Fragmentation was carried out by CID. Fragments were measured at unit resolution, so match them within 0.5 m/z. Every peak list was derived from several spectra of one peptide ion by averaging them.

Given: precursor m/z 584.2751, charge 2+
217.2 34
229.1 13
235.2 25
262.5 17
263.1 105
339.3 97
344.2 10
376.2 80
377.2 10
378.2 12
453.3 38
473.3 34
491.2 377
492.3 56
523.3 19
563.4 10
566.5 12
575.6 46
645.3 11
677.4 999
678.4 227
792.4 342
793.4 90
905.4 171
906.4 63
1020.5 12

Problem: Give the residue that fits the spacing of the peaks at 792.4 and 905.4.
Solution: Measured gap 113.0 versus residue mass 113.1: a match to leucine or isoleucine (L/I).

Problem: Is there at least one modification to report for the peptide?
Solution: No modifications to list.

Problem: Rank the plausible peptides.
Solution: FDIDPGFNSR
Estimated probability: 99%

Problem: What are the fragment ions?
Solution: y4 (523.3), y6 (677.4), y6(2+) (339.3), y7 (792.4), y8 (905.4), y8(2+) (453.3), b2 (263.1), b4 (491.2), b6 (645.3), b8 (906.4), b4-H2O (473.3), a2 (235.2), b4 iso1 (492.3), y6 iso1 (678.4), y7 iso1 (793.4)

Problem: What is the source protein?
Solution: Vitellogenin-2 (VTG2, P02845), residues 18 to 27.